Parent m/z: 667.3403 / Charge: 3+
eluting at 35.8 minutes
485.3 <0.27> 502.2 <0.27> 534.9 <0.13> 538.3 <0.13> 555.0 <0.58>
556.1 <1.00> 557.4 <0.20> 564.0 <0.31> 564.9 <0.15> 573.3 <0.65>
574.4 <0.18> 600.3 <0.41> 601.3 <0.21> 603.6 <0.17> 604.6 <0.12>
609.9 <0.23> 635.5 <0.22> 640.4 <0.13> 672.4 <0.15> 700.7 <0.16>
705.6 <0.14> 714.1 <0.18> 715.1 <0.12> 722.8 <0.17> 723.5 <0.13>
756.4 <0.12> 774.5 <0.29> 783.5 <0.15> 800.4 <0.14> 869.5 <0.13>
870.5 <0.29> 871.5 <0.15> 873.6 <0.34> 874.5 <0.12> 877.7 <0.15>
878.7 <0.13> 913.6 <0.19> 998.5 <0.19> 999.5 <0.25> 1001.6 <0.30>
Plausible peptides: unassigned

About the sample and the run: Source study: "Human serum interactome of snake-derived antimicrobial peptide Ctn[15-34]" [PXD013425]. The material is from Homo sapiens. Sample conditions: material: serum; extract: affinity purification. For digestion, trypsin was used. Instrument used: LTQ Orbitrap Velos. Fragmentation used: CID. Expect fragment mass errors of up to 0.5 m/z.